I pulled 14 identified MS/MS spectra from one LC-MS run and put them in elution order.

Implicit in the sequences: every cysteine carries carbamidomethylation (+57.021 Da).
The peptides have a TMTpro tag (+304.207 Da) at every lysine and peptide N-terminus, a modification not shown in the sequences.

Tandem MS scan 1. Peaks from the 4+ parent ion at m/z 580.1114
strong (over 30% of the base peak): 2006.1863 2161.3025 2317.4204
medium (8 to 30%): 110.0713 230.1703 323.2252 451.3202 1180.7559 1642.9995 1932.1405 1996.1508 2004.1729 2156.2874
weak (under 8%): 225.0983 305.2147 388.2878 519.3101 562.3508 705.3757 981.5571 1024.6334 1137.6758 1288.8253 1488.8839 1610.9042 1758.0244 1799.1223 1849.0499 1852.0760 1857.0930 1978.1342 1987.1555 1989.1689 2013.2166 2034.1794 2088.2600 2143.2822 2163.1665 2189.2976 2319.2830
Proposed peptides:
- VDGEKPAEKK (prob. 0.90)
Explained intensity: 27%
Taxon: Rattus norvegicus
Precursor neutral mass: 2316.416 Da
Ion assignments: 451.3202: y1, 1180.7559: y5, 1799.1223: y8, 519.3101: b2, 705.3757: b4, 1137.6758: b5, 2317.4204: precursor, 305.2147: whole tag

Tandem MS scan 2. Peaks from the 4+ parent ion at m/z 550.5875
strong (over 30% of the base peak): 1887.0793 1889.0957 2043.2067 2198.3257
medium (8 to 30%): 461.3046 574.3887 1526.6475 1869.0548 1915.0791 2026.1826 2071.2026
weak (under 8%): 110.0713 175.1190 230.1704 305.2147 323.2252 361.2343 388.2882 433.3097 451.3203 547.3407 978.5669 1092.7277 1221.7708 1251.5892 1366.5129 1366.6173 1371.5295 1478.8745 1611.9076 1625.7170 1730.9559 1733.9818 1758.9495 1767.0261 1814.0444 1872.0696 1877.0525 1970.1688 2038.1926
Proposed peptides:
- EILKEQENRK (prob. 0.90)
Explained intensity: 7%
Precursor neutral mass: 2198.321 Da
Ion assignments: 451.3203: y1, 361.2343: y3^2, 978.5669: y5, 547.3407: b2, 1092.7277: b4, 1221.7708: b5, 1478.8745: b7, 433.3097: y1-H2O, 305.2147: whole tag

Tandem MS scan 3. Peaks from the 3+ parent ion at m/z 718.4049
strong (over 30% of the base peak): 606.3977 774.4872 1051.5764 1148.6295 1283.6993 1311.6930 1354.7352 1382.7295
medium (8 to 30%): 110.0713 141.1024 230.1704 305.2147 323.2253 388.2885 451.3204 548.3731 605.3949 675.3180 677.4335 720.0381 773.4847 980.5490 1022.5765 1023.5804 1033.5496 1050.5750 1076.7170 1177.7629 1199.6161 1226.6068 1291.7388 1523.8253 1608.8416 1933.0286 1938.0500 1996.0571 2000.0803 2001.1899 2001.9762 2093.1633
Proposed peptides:
- YRPEAQPYAPAGPK (prob. 0.90)
Explained intensity: 11%
Taxon: Rattus norvegicus
Precursor neutral mass: 2152.193 Da
Ion assignments: 451.3204: y1, 548.3731: y2, 605.3949: y3, 773.4847: y5, 305.2147: whole tag

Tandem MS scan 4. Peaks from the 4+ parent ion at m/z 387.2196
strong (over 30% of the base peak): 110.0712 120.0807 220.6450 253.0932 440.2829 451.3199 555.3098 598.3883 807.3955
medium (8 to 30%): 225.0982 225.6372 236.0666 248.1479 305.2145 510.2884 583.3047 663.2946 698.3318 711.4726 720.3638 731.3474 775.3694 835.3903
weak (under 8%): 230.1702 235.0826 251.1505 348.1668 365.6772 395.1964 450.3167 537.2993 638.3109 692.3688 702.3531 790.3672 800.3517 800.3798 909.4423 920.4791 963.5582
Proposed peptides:
- DYDHLFK (prob. 0.99)
Explained intensity: 67%
Taxon: Rattus norvegicus
Precursor neutral mass: 1544.849 Da
Ion assignments: 451.3199: y1, 598.3883: y2, 711.4726: y3, 963.5582: y5, 583.3047: b2, 698.3318: b3, 835.3903: b4, 555.3098: a2, 807.3955: a4, 225.0982: int(DH-CO), 251.1505: int(HL), 253.0932: int(DH), 110.0712: immonium H, 120.0807: immonium F, 305.2145: whole tag

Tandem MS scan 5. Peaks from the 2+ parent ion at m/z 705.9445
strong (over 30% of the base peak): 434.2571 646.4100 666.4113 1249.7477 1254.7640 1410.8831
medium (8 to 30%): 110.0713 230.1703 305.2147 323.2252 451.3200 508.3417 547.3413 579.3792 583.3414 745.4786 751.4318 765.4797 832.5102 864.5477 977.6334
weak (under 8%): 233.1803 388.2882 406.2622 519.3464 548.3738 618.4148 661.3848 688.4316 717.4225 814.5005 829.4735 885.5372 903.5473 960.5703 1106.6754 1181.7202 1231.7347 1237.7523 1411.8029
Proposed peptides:
- ELVVSAGK (prob. 0.99)
Explained intensity: 62%
Precursor neutral mass: 1409.874 Da
Ion assignments: 451.3200: y1, 508.3417: y2, 579.3792: y3, 666.4113: y4, 765.4797: y5, 864.5477: y6, 977.6334: y7, 434.2571: b1, 547.3413: b2, 646.4100: b3, 745.4786: b4, 832.5102: b5, 903.5473: b6, 960.5703: b7, 814.5005: b5-H2O, 885.5372: b6-H2O, 406.2622: a1, 519.3464: a2, 618.4148: a3, 1410.8831: precursor, 305.2147: whole tag

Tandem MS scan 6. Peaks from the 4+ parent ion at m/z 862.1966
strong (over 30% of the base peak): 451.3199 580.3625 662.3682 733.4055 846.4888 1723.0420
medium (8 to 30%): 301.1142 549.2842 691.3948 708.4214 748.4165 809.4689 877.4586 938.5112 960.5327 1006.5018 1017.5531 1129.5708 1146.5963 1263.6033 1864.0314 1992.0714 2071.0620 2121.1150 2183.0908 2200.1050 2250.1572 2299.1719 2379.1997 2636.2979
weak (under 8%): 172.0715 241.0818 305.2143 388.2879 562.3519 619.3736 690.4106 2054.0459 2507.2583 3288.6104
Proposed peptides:
- EDIAINGEVEGKEEEEQETQEK (prob. 0.99)
Explained intensity: 70%
Taxon: Rattus norvegicus
Precursor neutral mass: 3444.757 Da
Ion assignments: 451.3199: y1, 580.3625: y2, 708.4214: y3, 809.4689: y4, 938.5112: y5, 549.2842: b2, 662.3682: b3, 733.4055: b4, 846.4888: b5, 960.5327: b6, 1017.5531: b7, 1146.5963: b8, 1864.0314: b12, 562.3519: y2-H2O, 690.4106: y3-H2O, 691.3948: y3-NH3, 2054.0459: y12-H2O, 2183.0908: y13-H2O, 1129.5708: b8-NH3, 172.0715: int(NG), 301.1142: int(NGE), 619.3736: int(EGK), 748.4165: int(EGKE), 305.2143: whole tag

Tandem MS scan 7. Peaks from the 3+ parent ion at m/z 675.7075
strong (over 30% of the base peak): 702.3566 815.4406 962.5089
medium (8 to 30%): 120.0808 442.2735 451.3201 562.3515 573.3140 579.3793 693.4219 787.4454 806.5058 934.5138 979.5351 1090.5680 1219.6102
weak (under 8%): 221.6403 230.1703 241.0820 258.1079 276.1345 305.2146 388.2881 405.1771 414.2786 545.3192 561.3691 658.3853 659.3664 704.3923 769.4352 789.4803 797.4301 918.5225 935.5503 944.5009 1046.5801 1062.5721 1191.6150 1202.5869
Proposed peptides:
- HMELFQELNQK (prob. 0.99)
Explained intensity: 93%
Taxon: Rattus norvegicus
Precursor neutral mass: 2024.101 Da
Ion assignments: 451.3201: y1, 579.3793: y2, 693.4219: y3, 806.5058: y4, 935.5503: y5, 442.2735: b1, 221.6403: b1^2, 573.3140: b2, 702.3566: b3, 815.4406: b4, 962.5089: b5, 1090.5680: b6, 1219.6102: b7, 561.3691: y2-H2O, 562.3515: y2-NH3, 789.4803: y4-NH3, 918.5225: y5-NH3, 1046.5801: y6-NH3, 797.4301: b4-H2O, 944.5009: b5-H2O, 1202.5869: b7-NH3, 414.2786: a1, 545.3192: a2, 787.4454: a4, 934.5138: a5, 1062.5721: a6, 1191.6150: a7, 258.1079: int(QE), 276.1345: int(FQ), 405.1771: int(FQE), 120.0808: immonium F, 305.2146: whole tag

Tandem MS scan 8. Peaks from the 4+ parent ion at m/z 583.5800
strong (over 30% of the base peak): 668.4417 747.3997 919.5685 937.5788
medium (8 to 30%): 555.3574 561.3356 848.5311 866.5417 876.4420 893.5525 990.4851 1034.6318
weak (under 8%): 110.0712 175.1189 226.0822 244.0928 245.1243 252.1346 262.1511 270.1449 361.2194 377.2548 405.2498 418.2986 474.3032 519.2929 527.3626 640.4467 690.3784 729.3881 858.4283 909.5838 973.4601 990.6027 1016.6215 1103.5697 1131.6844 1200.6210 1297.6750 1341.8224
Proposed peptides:
- LHLPTAPPPLNEGESLVSR (prob. 0.99)
Explained intensity: 96%
Precursor neutral mass: 2330.291 Da
Ion assignments: 175.1189: y1, 262.1511: y2, 361.2194: y3, 474.3032: y4, 561.3356: y5, 690.3784: y6, 747.3997: y7, 876.4420: y8, 990.4851: y9, 1103.5697: y10, 1200.6210: y11, 1297.6750: y12, 418.2986: b1, 555.3574: b2, 668.4417: b3, 866.5417: b5, 937.5788: b6, 1034.6318: b7, 1131.6844: b8, 1341.8224: b10, 245.1243: y2-NH3, 729.3881: y7-H2O, 858.4283: y8-H2O, 973.4601: y9-NH3, 848.5311: b5-H2O, 919.5685: b6-H2O, 1016.6215: b7-H2O, 527.3626: a2, 640.4467: a3, 909.5838: a6, 226.0822: int(NE-H2O), 244.0928: int(NE), 252.1346: int(PTA-H2O), 270.1449: int(PTA), 405.2498: int(PPPL), 519.2929: int(PPPLN), 110.0712: immonium H

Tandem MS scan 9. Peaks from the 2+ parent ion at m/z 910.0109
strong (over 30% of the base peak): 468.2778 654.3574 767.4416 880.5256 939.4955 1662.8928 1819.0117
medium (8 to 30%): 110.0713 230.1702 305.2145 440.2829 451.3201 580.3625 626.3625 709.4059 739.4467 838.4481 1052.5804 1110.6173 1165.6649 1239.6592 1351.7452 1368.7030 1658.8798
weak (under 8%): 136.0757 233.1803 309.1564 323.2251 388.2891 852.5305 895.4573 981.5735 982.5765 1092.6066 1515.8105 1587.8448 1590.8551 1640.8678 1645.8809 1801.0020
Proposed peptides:
- YWLITEEEK (prob. 0.99)
Explained intensity: 77%
Taxon: Rattus norvegicus
Precursor neutral mass: 1818.007 Da
Ion assignments: 451.3201: y1, 580.3625: y2, 709.4059: y3, 838.4481: y4, 939.4955: y5, 1052.5804: y6, 1165.6649: y7, 1351.7452: y8, 468.2778: b1, 654.3574: b2, 767.4416: b3, 880.5256: b4, 981.5735: b5, 1110.6173: b6, 1239.6592: b7, 1368.7030: b8, 1092.6066: b6-H2O, 440.2829: a1, 626.3625: a2, 739.4467: a3, 852.5305: a4, 1819.0117: precursor, 136.0757: immonium Y, 305.2145: whole tag, 982.5765: b5 M+1

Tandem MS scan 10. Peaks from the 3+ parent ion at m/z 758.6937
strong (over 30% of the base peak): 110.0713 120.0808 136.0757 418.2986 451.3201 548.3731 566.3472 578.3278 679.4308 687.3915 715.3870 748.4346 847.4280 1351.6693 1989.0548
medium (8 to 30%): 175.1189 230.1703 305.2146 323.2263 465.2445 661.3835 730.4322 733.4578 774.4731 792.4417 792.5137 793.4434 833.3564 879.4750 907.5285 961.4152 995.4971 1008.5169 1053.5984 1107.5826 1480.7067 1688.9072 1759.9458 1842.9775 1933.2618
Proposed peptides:
- LLCGMEAAVQASCM(+15.99)QER (prob. 0.90)
Explained intensity: 16%
Taxon: Rattus norvegicus
Precursor neutral mass: 2273.059 Da
Ion assignments: 175.1189: y1, 418.2986: b1, 748.4346: b4, 879.4750: b5, 1008.5169: b6, 833.3564: y7-CH4SO, 961.4152: y8-CH4SO, 305.2146: whole tag

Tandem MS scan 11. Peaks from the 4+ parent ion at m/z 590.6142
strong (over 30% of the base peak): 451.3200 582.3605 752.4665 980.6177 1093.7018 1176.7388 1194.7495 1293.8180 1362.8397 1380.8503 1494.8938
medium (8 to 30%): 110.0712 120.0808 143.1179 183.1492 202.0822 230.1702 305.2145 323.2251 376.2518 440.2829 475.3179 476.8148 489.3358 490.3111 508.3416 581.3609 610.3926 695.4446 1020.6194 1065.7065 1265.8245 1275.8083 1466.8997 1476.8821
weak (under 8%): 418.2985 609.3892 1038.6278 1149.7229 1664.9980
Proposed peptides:
- KGWLTVSNIGIMK (prob. 0.99)
Explained intensity: 76%
Taxon: Rattus norvegicus
Precursor neutral mass: 2358.428 Da
Ion assignments: 451.3200: y1, 582.3605: y2, 695.4446: y3, 752.4665: y4, 980.6177: b3, 1093.7018: b4, 1194.7495: b5, 1293.8180: b6, 1380.8503: b7, 1494.8938: b8, 1664.9980: b10, 1176.7388: b5-H2O, 1275.8083: b6-H2O, 1362.8397: b7-H2O, 1476.8821: b8-H2O, 1065.7065: a4, 1265.8245: a6, 1466.8997: a8, 202.0822: int(SN), 305.2145: whole tag

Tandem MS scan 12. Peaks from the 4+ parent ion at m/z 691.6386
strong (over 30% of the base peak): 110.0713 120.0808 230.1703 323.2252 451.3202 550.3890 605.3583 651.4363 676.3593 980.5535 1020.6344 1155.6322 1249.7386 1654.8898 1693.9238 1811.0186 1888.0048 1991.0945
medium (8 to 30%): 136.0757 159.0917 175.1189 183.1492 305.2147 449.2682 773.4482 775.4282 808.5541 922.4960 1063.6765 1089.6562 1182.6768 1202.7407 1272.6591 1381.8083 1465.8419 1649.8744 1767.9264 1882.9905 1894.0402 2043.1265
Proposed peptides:
- GSVGPAPSLSELDLRPPSPINLSR (prob. 0.90)
Explained intensity: 27%
Taxon: Rattus norvegicus
Precursor neutral mass: 2762.525 Da
Ion assignments: 175.1189: y1, 980.5535: y9, 1249.7386: y11, 1693.9238: y15, 1894.0402: y17, 1991.0945: y18, 449.2682: b2, 605.3583: b4, 773.4482: b6, 305.2147: whole tag

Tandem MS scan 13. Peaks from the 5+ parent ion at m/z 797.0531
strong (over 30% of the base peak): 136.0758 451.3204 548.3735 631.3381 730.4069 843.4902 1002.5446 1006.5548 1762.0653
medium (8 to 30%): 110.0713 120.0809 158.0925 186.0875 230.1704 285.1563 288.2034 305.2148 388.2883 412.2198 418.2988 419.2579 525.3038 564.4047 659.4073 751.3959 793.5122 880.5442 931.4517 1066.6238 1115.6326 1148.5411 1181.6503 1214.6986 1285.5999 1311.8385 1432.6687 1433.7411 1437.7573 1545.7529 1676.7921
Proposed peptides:
- NPDVLYPSLNIGSFDLAVPEKIDDLVPK (prob. 0.90)
Explained intensity: 66%
Taxon: Rattus norvegicus
Precursor neutral mass: 3980.229 Da
Ion assignments: 451.3204: y1, 548.3735: y2, 1762.0653: y10, 419.2579: b1, 631.3381: b3, 730.4069: b4, 843.4902: b5, 1006.5548: b6, 285.1563: int(NIG), 412.2198: int(PSLN), 525.3038: int(PSLNI), 659.4073: int(PEK), 1002.5446: int(PEKIDD), 120.0809: immonium F, 136.0758: immonium Y, 305.2148: whole tag

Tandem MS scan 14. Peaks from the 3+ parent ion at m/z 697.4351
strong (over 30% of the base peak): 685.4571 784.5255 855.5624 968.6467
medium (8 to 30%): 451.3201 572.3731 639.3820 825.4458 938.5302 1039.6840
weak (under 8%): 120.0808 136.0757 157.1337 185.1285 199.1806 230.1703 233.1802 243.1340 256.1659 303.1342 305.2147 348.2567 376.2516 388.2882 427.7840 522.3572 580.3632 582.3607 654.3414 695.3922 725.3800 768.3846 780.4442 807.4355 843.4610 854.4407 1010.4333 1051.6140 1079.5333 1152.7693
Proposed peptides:
- APVLVALALIEGGMK (prob. 0.99)
Explained intensity: 89%
Taxon: Rattus norvegicus
Precursor neutral mass: 2089.283 Da
Ion assignments: 451.3201: y1, 582.3607: y2, 639.3820: y3, 825.4458: y5, 938.5302: y6, 1051.6140: y7, 376.2516: b1, 572.3731: b3, 685.4571: b4, 784.5255: b5, 855.5624: b6, 968.6467: b7, 1039.6840: b8, 1152.7693: b9, 807.4355: y5-H2O, 348.2567: a1, 157.1337: int(AL-CO), 185.1285: int(AL), 243.1340: int(IE), 256.1659: int(ALA), 305.2147: whole tag

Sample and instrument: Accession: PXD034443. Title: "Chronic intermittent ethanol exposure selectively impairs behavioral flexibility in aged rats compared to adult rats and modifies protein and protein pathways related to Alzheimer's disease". Sample from Rattus norvegicus. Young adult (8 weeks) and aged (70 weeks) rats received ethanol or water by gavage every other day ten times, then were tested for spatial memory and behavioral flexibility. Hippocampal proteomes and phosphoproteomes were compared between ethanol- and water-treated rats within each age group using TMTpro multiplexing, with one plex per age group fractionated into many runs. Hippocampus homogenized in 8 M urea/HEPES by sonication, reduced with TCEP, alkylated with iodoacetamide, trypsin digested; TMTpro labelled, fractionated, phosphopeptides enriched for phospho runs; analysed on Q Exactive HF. Sample details: material: hippocampus; time: young adult (8 weeks old at start); tmt mix: ethanol gavage and water gavage rats; fraction: 6. Cleaved with trypsin. Instrument used: Q Exactive HF.